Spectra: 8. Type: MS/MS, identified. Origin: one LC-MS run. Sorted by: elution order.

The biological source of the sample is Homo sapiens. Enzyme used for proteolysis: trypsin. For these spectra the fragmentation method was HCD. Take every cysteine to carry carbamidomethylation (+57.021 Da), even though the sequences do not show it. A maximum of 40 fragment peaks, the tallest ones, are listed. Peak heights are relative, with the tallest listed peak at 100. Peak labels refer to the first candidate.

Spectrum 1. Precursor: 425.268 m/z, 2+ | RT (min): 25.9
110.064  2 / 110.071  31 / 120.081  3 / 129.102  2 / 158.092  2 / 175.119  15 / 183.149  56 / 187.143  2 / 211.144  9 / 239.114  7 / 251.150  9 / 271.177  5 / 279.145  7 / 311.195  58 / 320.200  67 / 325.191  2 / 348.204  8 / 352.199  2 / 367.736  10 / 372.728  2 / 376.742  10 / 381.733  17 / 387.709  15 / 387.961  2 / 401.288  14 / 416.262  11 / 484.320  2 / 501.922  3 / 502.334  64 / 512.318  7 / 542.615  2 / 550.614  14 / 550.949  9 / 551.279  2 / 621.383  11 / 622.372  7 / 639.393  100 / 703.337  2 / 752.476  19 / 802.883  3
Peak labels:
- 175.119: y1+ +R
- 401.288: y3+ +II
- 502.334: y4+ +T
- 639.393: y5+ +H
- 320.200: y5++
- 752.476: y6+ +I
- 376.742: y6++
- 211.144: b2+ +PI
- 348.204: b3+ +H
- 158.092: y1-NH3+
- 271.177: y2-NH3+
- 484.320: y4-H2O+
- 621.383: y5-H2O+
- 622.372: y5-NH3+
- 311.195: y5-H2O++
- 367.736: y6-H2O++
- 183.149: a2+
- 416.262: parent-H2O++
- 239.114: int(HT)
- 251.150: int(IH)
- 352.199: int(IHT)
- 110.071: imm H
Best hit: PIHTIIR
ID confidence: confident, 98%
Lower-ranked matches: n/a

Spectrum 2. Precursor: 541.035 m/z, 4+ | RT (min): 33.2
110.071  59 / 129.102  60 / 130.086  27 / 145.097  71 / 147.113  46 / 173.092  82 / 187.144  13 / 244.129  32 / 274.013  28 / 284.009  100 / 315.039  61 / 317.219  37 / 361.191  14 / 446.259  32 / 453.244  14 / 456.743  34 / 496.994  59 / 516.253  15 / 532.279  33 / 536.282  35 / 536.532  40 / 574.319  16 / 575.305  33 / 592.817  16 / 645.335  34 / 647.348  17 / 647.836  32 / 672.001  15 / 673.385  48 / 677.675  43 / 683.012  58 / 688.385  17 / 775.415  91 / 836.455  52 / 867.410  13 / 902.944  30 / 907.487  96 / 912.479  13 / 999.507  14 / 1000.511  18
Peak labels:
- 147.113: y1+ +K
- 317.219: y3+ +GL
- 446.259: y4+ +E
- 575.305: y5+ +E
- 688.385: y6+ +I
- 775.415: y7+ +S
- 912.479: y8+ +H
- 456.743: y8++
- 999.507: y9+ +S
- 902.944: y16++
- 683.012: y18+++ +NK
- 361.191: b6++
- 672.001: b18+++
- 129.102: y1-H2O+
- 130.086: y1-NH3+
- 647.348: y12-H2O++
- 647.836: y12-NH3++
- 516.253: b9-NH3++
- 536.282: parent-H2O++++
- 536.532: parent-NH3++++
- 110.071: imm H
- 1000.511: y9+ isotope
Best hit: INKHNNQQALSHSIEEGLK isolated at M+1
ID confidence: probable, 90%
Lower-ranked matches: n/a

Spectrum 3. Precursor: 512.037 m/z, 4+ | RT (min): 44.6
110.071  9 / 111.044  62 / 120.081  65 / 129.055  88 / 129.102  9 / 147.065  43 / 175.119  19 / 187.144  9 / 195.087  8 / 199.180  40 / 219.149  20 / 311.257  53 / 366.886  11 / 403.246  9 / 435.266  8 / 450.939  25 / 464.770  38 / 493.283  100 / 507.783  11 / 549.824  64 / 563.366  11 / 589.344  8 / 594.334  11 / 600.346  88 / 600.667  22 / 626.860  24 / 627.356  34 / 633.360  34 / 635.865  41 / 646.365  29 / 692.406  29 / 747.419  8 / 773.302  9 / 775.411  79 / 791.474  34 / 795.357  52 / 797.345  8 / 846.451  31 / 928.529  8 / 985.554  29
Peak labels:
- 175.119: y1+ +R
- 435.266: y3+ +FL
- 563.366: y4+ +K
- 692.406: y5+ +E
- 791.474: y6+ +V
- 928.529: y7+ +H
- 464.770: y7++
- 985.554: y8+ +G
- 493.283: y8++
- 549.824: y9++ +I
- 366.886: y9+++
- 600.346: y10++ +T
- 635.865: y11++ +A
- 633.360: y17+++
- 403.246: b3+ +FVR
- 589.344: b5+ +VS
- 646.365: b6+ +G
- 775.411: b7+ +E
- 846.451: b8+ +A
- 626.860: y11-H2O++
- 627.356: y11-NH3++
- 219.149: a2+
- 507.783: parent-NH3++++
- 195.087: int(GH)
- 110.071: imm H
- 120.081: imm F
Best hit: FVRVSGEATIGHVEKFLR
ID confidence: confident, 99%
Lower-ranked matches: n/a

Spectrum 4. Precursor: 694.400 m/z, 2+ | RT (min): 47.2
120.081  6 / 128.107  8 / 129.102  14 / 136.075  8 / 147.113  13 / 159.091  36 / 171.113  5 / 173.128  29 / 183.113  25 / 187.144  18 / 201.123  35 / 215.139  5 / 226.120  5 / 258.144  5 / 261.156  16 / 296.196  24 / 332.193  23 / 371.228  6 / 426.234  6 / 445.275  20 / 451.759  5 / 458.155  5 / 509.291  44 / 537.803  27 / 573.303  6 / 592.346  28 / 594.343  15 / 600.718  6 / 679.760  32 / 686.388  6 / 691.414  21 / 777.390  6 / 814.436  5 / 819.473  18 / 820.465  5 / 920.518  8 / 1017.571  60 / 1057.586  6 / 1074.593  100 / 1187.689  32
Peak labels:
- 147.113: y1+ +K
- 261.156: y2+ +N
- 332.193: y3+ +A
- 445.275: y4+ +L
- 592.346: y5+ +F
- 691.414: y6+ +V
- 819.473: y7+ +Q
- 920.518: y8+ +T
- 1017.571: y9+ +P
- 509.291: y9++
- 1074.593: y10+ +G
- 537.803: y10++
- 594.343: y11++ +L
- 201.123: b2+ +VT
- 371.228: b4+ +LG
- 129.102: y1-H2O+
- 451.759: y8-H2O++
- 183.113: b2-H2O+
- 296.196: b3-H2O+
- 173.128: a2+
- 171.113: int(LG)
- 187.144: int(TL-CO)
- 215.139: int(TL)
- 426.234: int(PTQV)
- 573.303: int(PTQVF)
- 686.388: int(PTQVFL)
- 120.081: imm F
Best hit: VTLGPTQVFLANK
ID confidence: confident, 99%
Lower-ranked matches: n/a

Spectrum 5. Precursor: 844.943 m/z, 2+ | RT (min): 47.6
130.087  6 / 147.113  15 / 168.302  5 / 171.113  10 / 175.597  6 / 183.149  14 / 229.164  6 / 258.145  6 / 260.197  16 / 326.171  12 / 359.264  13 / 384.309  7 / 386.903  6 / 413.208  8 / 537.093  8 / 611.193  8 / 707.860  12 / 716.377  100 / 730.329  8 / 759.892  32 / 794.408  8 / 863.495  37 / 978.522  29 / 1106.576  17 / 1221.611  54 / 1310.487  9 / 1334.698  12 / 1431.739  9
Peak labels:
- 147.113: y1+ +K
- 260.197: y2+ +I
- 359.264: y3+ +V
- 863.495: y8+
- 978.522: y9+ +N(deam)
- 1106.576: y10+ +Q
- 1221.611: y11+ +D
- 1334.698: y12+ +L
- 1431.739: y13+ +P
- 716.377: y13++
- 759.892: y14++ +S
- 171.113: b2+ +VA
- 258.145: b3+ +S
- 130.087: y1-NH3+
- 707.860: y13-NH3++
- 326.171: int(PLD)
Best hit: VASPLDQN(deam)GSFNVVIK
ID confidence: confident, 98%
Lower-ranked matches: n/a

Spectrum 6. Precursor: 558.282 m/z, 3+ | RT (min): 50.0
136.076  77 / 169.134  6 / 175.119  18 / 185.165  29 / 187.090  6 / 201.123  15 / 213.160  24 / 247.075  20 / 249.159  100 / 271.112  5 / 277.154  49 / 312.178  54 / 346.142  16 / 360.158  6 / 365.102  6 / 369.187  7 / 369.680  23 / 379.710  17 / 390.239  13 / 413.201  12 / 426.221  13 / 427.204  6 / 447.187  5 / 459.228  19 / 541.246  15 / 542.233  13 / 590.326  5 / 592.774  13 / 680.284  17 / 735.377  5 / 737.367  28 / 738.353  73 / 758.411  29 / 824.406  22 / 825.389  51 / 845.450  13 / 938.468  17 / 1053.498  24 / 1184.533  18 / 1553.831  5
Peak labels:
- 175.119: y1+ +R
- 312.178: y2+ +H
- 427.204: y3+ +N(deam)
- 542.233: y4+ +D
- 738.353: y6+ +PV
- 369.680: y6++
- 825.389: y7+ +S
- 413.201: y7++
- 938.468: y8+ +I
- 1053.498: y9+ +D
- 1184.533: y10+ +M
- 592.774: y10++
- 277.154: b2+ +YI
- 390.239: b3+ +L
- 735.377: b6+ +VMD
- 249.159: a2+
- 185.165: int(LV-CO)
- 201.123: int(IS)
- 213.160: int(LV)
- 247.075: int(MD)
- 346.142: int(VMD)
- 360.158: int(MDI)
- 459.228: int(LVMD)
- 136.076: imm Y
Best hit: YILVMDISPVDN(deam)HR
ID confidence: confident, 99%
Lower-ranked matches: n/a

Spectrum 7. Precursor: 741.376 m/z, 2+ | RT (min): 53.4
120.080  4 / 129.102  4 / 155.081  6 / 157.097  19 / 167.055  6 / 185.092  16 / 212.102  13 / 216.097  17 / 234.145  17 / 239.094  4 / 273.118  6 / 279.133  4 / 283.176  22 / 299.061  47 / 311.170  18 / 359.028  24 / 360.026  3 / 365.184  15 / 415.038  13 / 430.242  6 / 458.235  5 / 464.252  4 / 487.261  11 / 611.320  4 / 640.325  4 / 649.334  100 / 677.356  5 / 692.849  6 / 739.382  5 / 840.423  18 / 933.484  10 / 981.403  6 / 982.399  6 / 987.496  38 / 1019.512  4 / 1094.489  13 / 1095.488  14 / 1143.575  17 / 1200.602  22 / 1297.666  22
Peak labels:
- 234.145: y2+ +SK
- 365.184: y3+ +M
- 464.252: y4+ +V
- 611.320: y5+ +F
- 739.382: y6+ +Q
- 840.423: y7+ +T
- 987.496: y8+ +F
- 1143.575: y10+ +GV
- 1200.602: y11+ +G
- 1297.666: y12+ +P
- 649.334: y12++
- 692.849: y13++ +S
- 185.092: b2+ +PS
- 129.102: y1-H2O+
- 640.325: y12-H2O++
- 157.097: a2+
- 155.081: int(PG)
- 212.102: int(PGG)
- 311.170: int(PGGV)
- 458.235: int(PGGVF)
- 120.080: imm F
Best hit: PSPGGVFTQFVMSK
ID confidence: confident, 99%
Lower-ranked matches: n/a

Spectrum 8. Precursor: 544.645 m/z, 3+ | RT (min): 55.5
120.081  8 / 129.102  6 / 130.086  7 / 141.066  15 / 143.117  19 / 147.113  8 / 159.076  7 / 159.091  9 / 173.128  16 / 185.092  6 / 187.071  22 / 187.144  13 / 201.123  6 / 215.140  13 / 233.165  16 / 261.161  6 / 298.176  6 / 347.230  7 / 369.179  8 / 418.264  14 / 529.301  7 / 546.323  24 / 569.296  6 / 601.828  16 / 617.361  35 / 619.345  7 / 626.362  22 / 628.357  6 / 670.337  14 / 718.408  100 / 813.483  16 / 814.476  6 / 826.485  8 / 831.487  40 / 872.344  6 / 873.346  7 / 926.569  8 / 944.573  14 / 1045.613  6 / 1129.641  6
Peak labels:
- 147.113: y1+ +K
- 347.230: y3+ +SL
- 418.264: y4+ +A
- 546.323: y5+ +Q
- 617.361: y6+ +A
- 718.408: y7+ +T
- 831.487: y8+ +L
- 944.573: y9+ +L
- 1045.613: y10+ +T
- 187.071: b2+ +AD
- 129.102: y1-H2O+
- 130.086: y1-NH3+
- 201.123: y4-NH3++
- 529.301: y5-NH3+
- 813.483: y8-H2O+
- 814.476: y8-NH3+
- 926.569: y9-H2O+
- 1129.641: y11-NH3+
- 569.296: b6-H2O+
- 670.337: b7-H2O+
- 159.076: a2+
- 187.144: int(LT-CO)
- 215.140: int(LT)
Best hit: ADVSLTTLLTAQASLK
ID confidence: confident, 99%
Lower-ranked matches: n/a